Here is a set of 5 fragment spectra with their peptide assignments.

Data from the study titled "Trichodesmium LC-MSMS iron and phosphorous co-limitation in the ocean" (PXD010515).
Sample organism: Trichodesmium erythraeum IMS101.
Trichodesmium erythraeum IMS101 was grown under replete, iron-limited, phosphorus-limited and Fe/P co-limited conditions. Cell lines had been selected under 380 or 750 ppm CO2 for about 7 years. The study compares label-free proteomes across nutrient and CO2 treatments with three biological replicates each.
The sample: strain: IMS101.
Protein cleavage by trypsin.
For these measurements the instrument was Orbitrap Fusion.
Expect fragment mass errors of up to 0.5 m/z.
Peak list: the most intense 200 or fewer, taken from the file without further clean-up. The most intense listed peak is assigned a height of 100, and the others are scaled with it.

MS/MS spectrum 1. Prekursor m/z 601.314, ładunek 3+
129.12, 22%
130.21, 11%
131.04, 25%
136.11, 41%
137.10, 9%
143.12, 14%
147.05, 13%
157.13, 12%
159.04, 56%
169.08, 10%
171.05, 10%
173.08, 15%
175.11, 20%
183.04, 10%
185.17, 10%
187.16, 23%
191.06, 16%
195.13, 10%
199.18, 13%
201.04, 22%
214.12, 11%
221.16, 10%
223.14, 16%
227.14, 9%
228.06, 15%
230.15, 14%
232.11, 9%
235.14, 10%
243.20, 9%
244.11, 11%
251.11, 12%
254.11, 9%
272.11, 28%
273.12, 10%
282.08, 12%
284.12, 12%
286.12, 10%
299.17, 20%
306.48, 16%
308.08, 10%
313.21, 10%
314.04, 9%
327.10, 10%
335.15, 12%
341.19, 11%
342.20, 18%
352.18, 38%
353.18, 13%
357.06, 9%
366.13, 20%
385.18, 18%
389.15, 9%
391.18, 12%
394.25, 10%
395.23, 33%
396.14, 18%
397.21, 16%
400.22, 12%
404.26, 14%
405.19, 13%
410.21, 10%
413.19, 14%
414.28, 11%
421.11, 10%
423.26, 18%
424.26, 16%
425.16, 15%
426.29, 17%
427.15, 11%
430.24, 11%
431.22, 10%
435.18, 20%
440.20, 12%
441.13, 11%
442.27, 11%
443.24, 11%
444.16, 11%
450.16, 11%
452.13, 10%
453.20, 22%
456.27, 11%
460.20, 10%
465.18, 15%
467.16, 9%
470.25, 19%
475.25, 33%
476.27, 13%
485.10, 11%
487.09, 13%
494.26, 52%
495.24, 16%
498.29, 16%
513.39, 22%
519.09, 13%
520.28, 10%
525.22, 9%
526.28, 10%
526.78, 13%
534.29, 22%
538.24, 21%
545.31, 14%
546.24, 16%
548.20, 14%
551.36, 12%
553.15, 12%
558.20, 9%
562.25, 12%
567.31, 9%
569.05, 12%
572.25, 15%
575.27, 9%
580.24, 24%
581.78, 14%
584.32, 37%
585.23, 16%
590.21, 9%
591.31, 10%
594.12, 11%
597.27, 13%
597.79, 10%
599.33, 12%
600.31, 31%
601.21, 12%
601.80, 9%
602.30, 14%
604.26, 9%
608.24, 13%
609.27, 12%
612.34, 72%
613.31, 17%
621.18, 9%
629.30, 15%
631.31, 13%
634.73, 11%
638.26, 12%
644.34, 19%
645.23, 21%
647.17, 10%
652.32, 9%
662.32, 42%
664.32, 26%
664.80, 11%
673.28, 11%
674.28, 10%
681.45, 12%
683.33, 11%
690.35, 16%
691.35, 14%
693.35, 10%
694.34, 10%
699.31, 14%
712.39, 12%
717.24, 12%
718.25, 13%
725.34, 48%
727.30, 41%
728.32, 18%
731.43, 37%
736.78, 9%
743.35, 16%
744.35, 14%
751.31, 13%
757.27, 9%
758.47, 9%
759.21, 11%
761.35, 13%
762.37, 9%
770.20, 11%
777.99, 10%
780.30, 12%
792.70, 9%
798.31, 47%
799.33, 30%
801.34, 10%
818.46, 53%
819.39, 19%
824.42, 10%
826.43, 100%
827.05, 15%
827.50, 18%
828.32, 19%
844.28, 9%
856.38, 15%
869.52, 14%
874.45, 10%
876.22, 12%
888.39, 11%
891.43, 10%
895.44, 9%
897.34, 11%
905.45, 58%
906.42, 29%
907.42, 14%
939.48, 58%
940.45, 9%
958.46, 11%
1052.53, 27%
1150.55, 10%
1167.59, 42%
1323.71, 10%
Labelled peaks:
129.12	y1-H2O
147.05	y1
244.11	y2
352.18	b3
353.18	b3 iso1
400.22	y3
453.20	y8^2+
465.18	b4
513.39	y4
538.24	y10^2+
562.25	b5-H2O
580.24	b5
644.34	y5
645.23	b12^2+
727.30	b6
728.32	b6 iso1
731.43	y6
798.31	b7
799.33	b7 iso1
818.46	y7
819.39	y7 iso1
897.34	b8
905.45	y8
906.42	y8 iso1
Plausible peptides:
* DVHLDFAVSSSMLRPK [99%]
Calculated mass: 1800.9193 Da | Source protein: Phosphoglycerate mutase (Tery_2181, Q113B2)

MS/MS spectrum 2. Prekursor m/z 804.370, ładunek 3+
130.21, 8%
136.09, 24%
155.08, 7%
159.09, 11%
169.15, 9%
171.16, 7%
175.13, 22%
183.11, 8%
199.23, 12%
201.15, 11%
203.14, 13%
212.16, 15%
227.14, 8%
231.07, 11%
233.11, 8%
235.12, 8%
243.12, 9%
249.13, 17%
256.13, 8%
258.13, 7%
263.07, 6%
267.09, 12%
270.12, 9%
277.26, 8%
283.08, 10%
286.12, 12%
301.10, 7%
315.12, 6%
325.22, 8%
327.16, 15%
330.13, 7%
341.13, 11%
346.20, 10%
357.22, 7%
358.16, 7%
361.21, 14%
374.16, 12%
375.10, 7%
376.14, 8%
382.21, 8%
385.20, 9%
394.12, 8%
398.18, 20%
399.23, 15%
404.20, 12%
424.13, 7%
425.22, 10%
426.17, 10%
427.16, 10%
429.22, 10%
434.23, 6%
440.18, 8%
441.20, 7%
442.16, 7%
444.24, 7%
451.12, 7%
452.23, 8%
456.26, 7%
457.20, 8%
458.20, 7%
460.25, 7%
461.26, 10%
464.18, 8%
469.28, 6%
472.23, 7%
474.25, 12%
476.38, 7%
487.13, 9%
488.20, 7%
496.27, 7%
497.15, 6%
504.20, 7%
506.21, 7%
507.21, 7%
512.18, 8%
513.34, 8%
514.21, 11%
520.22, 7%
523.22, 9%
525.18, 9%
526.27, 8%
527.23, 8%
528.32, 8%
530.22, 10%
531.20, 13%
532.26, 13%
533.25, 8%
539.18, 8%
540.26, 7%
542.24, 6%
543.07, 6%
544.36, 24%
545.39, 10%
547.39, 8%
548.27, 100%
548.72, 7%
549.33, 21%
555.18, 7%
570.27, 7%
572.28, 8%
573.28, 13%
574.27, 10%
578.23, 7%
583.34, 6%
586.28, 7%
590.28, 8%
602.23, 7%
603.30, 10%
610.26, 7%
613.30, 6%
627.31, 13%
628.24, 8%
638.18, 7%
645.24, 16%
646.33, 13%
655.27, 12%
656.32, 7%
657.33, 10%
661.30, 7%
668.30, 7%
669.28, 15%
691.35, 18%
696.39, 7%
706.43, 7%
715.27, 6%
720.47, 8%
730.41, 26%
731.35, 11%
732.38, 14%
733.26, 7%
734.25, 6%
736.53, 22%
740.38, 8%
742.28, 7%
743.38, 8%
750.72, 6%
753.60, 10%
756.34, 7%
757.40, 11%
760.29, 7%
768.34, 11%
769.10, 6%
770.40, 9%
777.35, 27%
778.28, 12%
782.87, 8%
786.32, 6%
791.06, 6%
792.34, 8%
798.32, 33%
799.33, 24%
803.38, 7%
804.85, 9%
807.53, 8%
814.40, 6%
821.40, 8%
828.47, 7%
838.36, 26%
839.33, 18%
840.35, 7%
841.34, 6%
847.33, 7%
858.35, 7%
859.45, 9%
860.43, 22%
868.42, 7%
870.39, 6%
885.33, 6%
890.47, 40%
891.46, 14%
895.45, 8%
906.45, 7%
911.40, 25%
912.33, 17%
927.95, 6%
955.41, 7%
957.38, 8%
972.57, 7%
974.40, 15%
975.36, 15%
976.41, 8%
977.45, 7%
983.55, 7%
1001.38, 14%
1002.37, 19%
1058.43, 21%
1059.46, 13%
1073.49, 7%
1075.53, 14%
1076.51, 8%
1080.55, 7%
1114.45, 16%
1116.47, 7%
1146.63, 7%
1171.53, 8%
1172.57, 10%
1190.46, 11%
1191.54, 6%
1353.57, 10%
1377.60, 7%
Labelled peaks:
136.09	immonium Y
175.13	y1
249.13	b2-H2O
267.09	b2
286.12	y2-H2O
434.23	y3-NH3
504.20	b5-H2O
530.22	y4-H2O or b9^2+
531.20	y4-NH3
548.27	y4
669.28	b6
760.29	y6-NH3
777.35	y6
778.28	y6 iso1
798.32	b7
807.53	y13^2+
890.47	y7
891.46	y7 iso1
911.40	b8
912.33	b8 iso1
1058.43	b9
1059.46	b9 iso1
1075.53	y9
1076.51	y9 iso1
1190.46	y10
1191.54	y10 iso1
1353.57	y11
Plausible peptides:
* HEPGTFEIFYDNALNDPFER [99%]
Calculated mass: 2410.0866 Da | Source protein: Putative signal transduction protein with Nacht domain (Tery_2632, Q111J7)

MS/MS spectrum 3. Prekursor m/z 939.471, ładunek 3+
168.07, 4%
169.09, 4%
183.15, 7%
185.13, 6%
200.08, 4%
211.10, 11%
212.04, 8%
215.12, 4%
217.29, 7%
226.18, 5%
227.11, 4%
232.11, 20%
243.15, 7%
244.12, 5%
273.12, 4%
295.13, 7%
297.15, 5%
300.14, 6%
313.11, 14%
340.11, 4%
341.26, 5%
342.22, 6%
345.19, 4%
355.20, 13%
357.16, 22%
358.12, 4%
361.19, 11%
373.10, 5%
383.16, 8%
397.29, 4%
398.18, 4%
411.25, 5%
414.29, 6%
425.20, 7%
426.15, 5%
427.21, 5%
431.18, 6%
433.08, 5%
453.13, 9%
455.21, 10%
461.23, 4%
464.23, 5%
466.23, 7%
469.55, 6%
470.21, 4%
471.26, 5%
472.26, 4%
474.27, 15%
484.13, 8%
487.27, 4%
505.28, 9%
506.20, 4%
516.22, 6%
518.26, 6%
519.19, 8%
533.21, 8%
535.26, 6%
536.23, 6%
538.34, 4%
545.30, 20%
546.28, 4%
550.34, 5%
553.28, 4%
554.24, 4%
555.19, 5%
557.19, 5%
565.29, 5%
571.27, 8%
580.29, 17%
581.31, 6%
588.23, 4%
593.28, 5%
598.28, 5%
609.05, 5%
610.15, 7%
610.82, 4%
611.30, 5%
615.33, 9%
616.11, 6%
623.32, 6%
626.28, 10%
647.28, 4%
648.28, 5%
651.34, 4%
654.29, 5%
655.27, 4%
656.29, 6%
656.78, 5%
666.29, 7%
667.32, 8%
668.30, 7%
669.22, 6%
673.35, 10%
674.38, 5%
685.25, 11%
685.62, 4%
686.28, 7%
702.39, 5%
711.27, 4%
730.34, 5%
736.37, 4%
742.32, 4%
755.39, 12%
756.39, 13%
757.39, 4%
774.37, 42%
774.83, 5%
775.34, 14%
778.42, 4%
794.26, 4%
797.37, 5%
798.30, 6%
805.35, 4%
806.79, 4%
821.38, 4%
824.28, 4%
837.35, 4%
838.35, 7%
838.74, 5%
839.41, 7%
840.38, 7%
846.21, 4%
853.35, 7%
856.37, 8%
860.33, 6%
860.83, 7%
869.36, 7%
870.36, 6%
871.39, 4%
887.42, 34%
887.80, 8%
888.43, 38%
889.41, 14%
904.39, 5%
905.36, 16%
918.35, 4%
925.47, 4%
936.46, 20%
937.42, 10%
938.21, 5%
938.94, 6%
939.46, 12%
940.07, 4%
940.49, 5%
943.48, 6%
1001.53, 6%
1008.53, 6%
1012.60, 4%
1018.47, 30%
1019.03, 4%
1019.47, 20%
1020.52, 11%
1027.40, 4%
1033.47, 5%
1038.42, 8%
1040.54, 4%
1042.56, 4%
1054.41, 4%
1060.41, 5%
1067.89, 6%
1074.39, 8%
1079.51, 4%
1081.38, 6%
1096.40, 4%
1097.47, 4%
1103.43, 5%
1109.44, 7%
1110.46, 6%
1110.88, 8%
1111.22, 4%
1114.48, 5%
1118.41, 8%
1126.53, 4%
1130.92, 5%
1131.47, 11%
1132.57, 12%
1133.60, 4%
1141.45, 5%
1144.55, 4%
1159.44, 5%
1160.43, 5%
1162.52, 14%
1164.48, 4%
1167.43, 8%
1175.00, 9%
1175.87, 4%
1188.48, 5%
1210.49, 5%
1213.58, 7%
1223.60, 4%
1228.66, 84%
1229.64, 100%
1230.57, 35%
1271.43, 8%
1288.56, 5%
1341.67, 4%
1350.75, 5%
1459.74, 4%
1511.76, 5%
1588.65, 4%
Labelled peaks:
232.11	y2
300.14	b3-H2O
361.19	y3
453.13	b9^2+
474.27	y4
533.21	b5
545.30	y5
546.28	y5 iso1
615.33	y11^2+
673.35	y6
674.38	y6 iso1
774.37	y7 or b8
887.42	y8
888.43	b9-NH3
889.41	b9-NH3 iso1
905.36	b9
1018.47	y9
1131.47	y10
1228.66	y11
1341.67	y12
1588.65	b16
Plausible peptides:
* GYPNTPSGMPGVETSLPLMLTQAIEGR [90%]
Calculated mass: 2815.3885 Da | Source protein: Dihydroorotase, multifunctional complex type (Tery_2177, Q113B6)

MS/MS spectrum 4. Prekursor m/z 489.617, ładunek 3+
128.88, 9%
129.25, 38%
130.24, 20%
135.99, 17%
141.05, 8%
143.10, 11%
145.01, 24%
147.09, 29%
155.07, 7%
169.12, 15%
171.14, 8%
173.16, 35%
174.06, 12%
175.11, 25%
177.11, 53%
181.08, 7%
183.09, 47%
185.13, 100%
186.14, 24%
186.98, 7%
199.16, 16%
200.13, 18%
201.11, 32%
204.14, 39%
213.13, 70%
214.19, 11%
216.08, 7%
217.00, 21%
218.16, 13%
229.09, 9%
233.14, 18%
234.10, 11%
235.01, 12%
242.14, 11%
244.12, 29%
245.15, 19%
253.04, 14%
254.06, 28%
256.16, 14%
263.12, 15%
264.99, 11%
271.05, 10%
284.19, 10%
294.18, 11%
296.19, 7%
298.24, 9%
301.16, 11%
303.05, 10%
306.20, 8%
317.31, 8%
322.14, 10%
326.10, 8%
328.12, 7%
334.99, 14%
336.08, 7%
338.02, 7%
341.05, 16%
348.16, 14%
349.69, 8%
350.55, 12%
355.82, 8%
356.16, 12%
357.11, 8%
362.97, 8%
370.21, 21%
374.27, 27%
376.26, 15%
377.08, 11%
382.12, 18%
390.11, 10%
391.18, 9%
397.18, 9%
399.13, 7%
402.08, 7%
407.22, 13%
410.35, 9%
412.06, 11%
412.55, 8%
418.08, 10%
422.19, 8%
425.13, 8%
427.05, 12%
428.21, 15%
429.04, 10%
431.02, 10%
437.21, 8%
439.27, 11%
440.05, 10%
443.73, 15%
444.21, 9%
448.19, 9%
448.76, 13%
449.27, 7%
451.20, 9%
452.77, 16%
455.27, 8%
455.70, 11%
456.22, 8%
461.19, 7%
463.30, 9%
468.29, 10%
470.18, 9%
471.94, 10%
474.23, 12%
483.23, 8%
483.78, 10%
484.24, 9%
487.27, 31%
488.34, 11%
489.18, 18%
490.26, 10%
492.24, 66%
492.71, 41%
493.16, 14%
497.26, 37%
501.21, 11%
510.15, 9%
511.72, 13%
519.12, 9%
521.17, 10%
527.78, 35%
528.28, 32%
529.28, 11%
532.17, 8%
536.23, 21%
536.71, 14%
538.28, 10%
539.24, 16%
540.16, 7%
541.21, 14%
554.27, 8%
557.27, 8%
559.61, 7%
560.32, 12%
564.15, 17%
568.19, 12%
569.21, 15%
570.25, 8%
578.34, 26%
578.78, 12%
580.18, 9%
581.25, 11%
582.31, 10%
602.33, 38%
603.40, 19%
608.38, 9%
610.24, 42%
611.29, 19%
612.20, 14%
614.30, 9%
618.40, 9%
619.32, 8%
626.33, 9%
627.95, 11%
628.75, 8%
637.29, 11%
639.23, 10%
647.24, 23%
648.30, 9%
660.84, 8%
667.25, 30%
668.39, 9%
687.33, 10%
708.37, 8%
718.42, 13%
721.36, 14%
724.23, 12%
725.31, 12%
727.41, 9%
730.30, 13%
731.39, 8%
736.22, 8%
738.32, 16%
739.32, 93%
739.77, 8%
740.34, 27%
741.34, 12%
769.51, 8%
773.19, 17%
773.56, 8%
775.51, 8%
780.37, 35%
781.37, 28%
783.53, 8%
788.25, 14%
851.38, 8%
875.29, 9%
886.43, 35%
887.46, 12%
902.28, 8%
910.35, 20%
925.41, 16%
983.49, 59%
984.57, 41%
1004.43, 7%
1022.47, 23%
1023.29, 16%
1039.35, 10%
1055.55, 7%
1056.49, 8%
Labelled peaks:
147.09	y1
185.13	a2
204.14	y2
213.13	b2
284.19	a3
294.18	b3-H2O
317.31	y3
370.21	y7^2+
374.27	y4
443.73	y8^2+
484.24	b5
487.27	y5
488.34	y5 iso1
492.24	y9^2+
527.78	y10^2+
578.34	y11^2+
581.25	b6
602.33	y6
603.40	y6 iso1
627.95	y12^2+
660.84	b13^2+
739.32	y7
886.43	y8
887.46	y8 iso1
983.49	y9
984.57	y9 iso1
Plausible peptides:
* VLVTAPFHDIGIGK [99%]
Calculated mass: 1465.8293 Da | Source protein: Transcriptional regulator, GntR family (Tery_2504, Q111W3)

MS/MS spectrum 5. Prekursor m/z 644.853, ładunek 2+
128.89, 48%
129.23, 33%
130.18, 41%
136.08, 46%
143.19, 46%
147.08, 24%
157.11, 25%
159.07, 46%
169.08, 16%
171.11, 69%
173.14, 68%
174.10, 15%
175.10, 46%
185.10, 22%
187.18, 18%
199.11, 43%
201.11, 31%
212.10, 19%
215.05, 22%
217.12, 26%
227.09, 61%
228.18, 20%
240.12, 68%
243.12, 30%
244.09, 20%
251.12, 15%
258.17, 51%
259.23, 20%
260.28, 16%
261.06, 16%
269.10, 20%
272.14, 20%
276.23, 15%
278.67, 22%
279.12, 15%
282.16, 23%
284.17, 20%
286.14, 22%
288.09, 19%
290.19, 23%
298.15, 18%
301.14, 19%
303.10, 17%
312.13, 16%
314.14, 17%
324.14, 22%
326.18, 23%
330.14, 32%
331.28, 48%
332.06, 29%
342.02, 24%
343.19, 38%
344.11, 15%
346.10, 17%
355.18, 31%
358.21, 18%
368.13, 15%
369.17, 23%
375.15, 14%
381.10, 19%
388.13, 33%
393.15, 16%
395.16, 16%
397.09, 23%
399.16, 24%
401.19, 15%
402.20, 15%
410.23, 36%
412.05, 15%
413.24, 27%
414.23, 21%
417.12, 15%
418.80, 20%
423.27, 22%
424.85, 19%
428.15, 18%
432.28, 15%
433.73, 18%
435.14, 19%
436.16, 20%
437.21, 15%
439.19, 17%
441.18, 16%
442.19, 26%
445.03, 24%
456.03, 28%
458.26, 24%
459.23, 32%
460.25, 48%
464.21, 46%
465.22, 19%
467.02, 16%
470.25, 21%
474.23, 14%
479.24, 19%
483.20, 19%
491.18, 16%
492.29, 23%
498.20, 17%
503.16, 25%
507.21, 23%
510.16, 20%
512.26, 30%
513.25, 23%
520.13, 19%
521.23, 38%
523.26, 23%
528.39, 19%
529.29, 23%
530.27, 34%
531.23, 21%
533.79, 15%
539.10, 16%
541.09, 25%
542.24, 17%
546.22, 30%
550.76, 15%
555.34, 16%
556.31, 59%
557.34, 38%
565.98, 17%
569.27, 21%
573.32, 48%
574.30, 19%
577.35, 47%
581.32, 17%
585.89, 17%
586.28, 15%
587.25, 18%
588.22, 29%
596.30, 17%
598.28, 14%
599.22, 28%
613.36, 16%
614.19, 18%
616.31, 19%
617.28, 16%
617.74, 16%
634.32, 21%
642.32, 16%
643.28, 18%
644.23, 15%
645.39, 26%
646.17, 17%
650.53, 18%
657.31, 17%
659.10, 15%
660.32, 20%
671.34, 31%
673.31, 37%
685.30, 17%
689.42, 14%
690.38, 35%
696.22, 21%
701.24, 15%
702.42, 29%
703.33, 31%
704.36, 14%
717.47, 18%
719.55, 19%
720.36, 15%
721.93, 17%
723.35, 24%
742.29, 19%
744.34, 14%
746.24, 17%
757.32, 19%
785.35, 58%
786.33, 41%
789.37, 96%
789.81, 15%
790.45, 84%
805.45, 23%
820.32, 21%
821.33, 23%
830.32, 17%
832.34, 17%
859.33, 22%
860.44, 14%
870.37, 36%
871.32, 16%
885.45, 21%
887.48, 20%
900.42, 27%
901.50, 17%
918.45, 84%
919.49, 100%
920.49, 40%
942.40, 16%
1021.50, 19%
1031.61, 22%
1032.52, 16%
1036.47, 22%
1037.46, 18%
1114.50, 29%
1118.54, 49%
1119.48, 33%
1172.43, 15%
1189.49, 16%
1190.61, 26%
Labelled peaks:
143.19	a2
147.08	y1
171.11	b2
240.12	b3-H2O
258.17	b3
331.28	y3
460.25	y4
555.34	y5-H2O
569.27	b6-H2O
573.32	y5
574.30	y5 iso1
587.25	b6
702.42	y6
789.37	y7
918.45	y8
1031.61	y9
1032.52	y9 iso1
1118.54	y10
1119.48	y10 iso1
Plausible peptides:
* VASLESEIEALK [99%]
Calculated mass: 1287.6922 Da | Source protein: Gas vesicle protein GVPa (Tery_2335, Q112L8)